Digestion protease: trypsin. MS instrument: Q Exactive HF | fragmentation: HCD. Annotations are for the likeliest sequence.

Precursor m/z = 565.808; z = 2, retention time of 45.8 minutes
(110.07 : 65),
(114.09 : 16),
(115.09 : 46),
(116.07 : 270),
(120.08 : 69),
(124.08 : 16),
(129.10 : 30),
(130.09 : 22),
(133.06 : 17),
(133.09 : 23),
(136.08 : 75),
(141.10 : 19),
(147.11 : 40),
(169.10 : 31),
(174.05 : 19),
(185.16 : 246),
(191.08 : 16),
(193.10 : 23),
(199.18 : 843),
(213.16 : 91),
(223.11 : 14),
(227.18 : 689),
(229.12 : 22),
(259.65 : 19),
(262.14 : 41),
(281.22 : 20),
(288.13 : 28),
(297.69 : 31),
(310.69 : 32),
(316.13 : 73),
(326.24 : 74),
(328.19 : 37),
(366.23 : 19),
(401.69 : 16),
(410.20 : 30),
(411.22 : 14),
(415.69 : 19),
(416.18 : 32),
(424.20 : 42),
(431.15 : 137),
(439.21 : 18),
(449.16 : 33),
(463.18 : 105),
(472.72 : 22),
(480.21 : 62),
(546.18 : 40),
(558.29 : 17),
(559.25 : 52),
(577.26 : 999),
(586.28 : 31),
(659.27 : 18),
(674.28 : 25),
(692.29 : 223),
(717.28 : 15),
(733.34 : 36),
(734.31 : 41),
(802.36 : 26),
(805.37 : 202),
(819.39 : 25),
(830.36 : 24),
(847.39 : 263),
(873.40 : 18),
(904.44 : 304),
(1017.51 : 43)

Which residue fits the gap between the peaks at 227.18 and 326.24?
A gap of 99.06 fits valine (V), residue mass 99.07.

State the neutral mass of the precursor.
The value is 1129.601 Da, the product of (m/z − 1.00728) and 2.

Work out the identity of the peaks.
ion	m/z
y1-H2O	129.10
y1-NH3	130.09
y1	147.11
int(LV-CO)	185.16
a2	199.18
int(LV)	213.16
b2	227.18
int(ID)	229.12
y2	262.14
int(PW(+31.99)-CO)	288.13
int(PW(+31.99))	316.13
b3	326.24
int(VID)	328.19
int(DPW(+31.99))	431.15
y3-NH3	463.18
y3	480.21
int(DPW(+31.99)D)	546.18
y4-H2O	559.25
y4	577.26
y5-H2O	674.28
y5	692.29
y6	805.37
y7	904.44

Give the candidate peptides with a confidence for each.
{"LLVIDPW(+31.99)DK": 0.90}

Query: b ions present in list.
b2 and b3.

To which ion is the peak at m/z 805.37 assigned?
m/z 805.37 = y6; the last 6 residues (IDPWDK), charge 1+.

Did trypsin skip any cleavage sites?
None were missed.